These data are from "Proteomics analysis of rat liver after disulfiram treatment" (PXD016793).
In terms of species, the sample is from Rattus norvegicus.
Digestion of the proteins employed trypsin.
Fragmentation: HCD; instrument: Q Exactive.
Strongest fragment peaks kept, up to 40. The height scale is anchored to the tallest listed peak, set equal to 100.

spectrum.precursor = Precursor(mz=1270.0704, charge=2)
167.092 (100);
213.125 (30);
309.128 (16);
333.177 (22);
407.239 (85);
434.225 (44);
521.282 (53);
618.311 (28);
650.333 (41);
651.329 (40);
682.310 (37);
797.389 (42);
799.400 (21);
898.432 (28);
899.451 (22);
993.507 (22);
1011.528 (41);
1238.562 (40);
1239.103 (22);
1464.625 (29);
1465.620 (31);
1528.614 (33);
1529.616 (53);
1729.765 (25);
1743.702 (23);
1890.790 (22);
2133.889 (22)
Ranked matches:
#1 (cam)-VIHNEFTLGEEC(cam)ELETM(ox)TGEK | 25%
#2 VIH(cam)NEFTLGEEC(cam)ELETM(ox)TGEK | 15%
These differ only in where the modification sits.
Observed mass: 2538.126 Da
Marked peaks, taking the likeliest candidate: 333.177 -> y3, 407.239 -> b3, 434.225 -> y4, 521.282 -> b4, 618.311 -> y6-CH4SO, 650.333 -> b5, 682.310 -> y6, 797.389 -> b6, 898.432 -> b7, 993.507 -> b8-H2O, 1011.528 -> b8, 1464.625 -> y13-CH4SO, 1465.620 -> y13-CH4SO isotope, 1528.614 -> y13, 1529.616 -> y13 isotope